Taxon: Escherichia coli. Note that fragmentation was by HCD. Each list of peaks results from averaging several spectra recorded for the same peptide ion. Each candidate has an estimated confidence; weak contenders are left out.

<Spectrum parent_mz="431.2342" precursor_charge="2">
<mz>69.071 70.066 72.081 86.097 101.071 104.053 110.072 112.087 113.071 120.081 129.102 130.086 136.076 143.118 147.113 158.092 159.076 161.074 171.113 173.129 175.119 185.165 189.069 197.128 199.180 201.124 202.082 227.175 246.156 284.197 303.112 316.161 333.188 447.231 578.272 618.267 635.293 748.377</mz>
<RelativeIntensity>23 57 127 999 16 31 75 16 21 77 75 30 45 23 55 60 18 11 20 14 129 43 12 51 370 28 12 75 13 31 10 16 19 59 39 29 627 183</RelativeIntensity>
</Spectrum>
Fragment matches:
  86.10 immonium L/I
  635.29 y6
  199.18 a2
  748.38 y7
  175.12 y1
  227.18 b2
  158.09 y1-NH3
  447.23 y4
  578.27 y5
  104.05 immonium M
  284.20 b3
  618.27 y6-NH3
  143.12 internal-LG-CO
  171.11 internal-LG
  333.19 y3
  159.08 internal-SA
  112.09 immonium R-NH3
  316.16 y3-NH3
  246.16 y2
  202.08 internal-NS
  189.07 internal-GM
  161.07 internal-GM-CO
  303.11 internal-GMN
Top candidate: ILGMNSAR
Reliability: 99%
Other candidates: -
PTMs: none
Share of listed intensity explained: 79%
Bonds covered: 7 of 7
Protein match: Uncharacterized protein YfgD (yfgD, P76569)
Residues the ladder does not order: none